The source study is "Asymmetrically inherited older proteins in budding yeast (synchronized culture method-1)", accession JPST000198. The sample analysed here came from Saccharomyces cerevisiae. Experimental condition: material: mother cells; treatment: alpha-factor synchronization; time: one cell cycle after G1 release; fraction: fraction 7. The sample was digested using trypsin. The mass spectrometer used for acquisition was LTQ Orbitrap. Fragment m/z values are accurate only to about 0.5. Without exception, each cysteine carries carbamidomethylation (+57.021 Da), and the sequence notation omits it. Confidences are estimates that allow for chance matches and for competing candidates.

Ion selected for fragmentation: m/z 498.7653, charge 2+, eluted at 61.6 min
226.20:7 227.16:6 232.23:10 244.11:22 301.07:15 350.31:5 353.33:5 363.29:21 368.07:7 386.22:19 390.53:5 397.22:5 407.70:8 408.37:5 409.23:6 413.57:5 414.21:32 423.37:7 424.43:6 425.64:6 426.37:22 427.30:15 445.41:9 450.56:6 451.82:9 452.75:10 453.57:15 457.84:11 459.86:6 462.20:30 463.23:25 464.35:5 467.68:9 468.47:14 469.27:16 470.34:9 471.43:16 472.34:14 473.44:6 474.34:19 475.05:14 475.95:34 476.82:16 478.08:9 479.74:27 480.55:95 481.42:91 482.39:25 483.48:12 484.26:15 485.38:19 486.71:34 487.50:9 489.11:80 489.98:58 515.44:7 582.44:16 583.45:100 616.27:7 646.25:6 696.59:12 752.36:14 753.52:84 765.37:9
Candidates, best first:
  DQGITLMGR(+6) (prob. 0.95)
Error: -0.5 ppm | Explained intensity: 24% | Protein's organism: Saccharomyces cerevisiae | Precursor neutral mass: 995.516 Da | Residues whose order the peaks leave open: D1-Q2, L6-R9
What each peak is: 226.20 -> b_2-H2O; 244.11 -> b_2; 301.07 -> b_3; 397.22 -> b_4-NH3; 414.21 -> b_4; 482.39 -> y_4; 515.44 -> b_5; 583.45 -> y_5; 696.59 -> y_6; 753.52 -> y_7